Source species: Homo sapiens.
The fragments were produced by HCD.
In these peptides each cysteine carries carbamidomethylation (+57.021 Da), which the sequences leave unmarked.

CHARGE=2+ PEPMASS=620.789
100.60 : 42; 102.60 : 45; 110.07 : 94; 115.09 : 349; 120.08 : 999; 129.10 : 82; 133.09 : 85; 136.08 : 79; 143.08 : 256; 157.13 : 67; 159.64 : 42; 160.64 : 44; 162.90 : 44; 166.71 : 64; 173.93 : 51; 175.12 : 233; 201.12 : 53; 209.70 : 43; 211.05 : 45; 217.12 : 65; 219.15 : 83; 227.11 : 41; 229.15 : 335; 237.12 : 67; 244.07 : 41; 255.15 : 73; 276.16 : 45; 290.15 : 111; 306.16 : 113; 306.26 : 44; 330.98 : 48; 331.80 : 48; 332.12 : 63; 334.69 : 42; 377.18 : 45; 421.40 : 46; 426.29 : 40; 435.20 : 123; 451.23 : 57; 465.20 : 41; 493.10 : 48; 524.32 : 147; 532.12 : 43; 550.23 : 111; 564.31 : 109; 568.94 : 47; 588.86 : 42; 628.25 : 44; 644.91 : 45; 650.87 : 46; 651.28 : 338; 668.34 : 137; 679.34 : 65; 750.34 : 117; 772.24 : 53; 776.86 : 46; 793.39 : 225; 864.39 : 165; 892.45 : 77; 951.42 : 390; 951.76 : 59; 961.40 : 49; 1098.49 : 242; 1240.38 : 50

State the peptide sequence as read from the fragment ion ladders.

Precursor m/z = 620.789, charge = 2+, neutral mass = 1239.563 Da.

y series, C-terminal residue first, counted from water plus a proton (19.018):
y1 175.12: +156.10 = R
y2 306.16: +131.04 = M
y3 435.20: +129.04 = E
y4 550.23: +115.03 = D
y5 651.28: +101.05 = T
y6 750.34: +99.06 = V
y7 864.39: +114.05 = N
y8 951.42: +87.03 = S
y9 1098.49: +147.07 = F
The gap from the last y ion to the whole peptide (MH+) is 142.08, which corresponds to perhaps A + A

With a proton (1.007) as the starting point, the b ladder from the N-terminus reads:
b? 143.08: +142.07 = perhaps A + A
b? 290.15: +147.07 = F
b? 377.18: +87.03 = S

Reading, N- to C-terminus: [142.07]FSNVTDEMR (unresolved stretches are given as masses).

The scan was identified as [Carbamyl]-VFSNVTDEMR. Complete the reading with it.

142.07 Da is [Carbamyl]-V, whose residues add up to 142.074.
Peptide mass: 1239.555 Da (calculated).

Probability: 99%
Ions assigned: 115.09 a1 | 120.08 imm. F | 143.08 b1 | 175.12 y1 | 201.12 int(VT) | 290.15 b2 | 306.16 y2 | 377.18 b3 | 435.20 y3 | 550.23 y4 | 651.28 y5 | 750.34 y6 | 864.39 y7 | 951.42 y8 | 1098.49 y9